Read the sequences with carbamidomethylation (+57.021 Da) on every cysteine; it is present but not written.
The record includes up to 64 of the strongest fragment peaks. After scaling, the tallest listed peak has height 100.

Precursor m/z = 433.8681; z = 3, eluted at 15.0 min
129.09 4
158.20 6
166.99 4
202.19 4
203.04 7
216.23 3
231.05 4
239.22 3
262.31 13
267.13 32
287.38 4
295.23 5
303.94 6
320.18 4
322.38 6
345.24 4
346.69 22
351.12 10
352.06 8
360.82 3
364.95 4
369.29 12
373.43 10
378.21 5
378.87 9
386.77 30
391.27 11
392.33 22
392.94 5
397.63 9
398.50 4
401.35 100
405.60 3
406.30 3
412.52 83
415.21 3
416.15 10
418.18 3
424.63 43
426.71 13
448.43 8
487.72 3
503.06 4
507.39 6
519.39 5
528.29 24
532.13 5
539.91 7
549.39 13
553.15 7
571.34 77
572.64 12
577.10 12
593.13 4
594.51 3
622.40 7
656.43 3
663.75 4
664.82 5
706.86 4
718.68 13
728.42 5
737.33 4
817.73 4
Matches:
#1 M[Oxidation]GWHPGVAGESR [fairly confident, 90%]
PTMs: oxidation on M1; Formula: C55H82N18O17S; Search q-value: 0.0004; Precursor neutral mass: 1298.582 Da; Order not shown by the fragments: G2-H4, P5-V7, G9-E10, S11-R12
Annotated peaks: y1-NH3+ at 158.20; y2+ at 262.31; y8++ at 386.77; y3+ or b3+ at 391.27; b8++ at 426.71; y4+ at 448.43; y5+ at 519.39; b4+ at 528.29; y11++ at 577.10

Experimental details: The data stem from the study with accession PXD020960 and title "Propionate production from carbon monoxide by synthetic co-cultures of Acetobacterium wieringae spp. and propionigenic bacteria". The study covers Acetobacterium wieringae and Anaerotignum neopropionicum DSM 3847. Conditions of this sample: strain: Acetobacterium wieringae strain JM + Anaerotignum neopropionicum DSM 3847; material: cell pellet; treatment: carbon monoxide with 20 mM acetate; medium: basal medium with 1 mM formate, 0.1 g/L yeast extract, 20 mM acetate, CO/N2/CO2 (50:30:20) headspace; time: day 4; extract: SDS lysate, in-gel trypsin digest; fraction: gel slice 2. The peptides come from proteins digested with trypsin. Run on LTQ Orbitrap, fragmented with CID. Expect fragment mass errors of up to 0.5 m/z.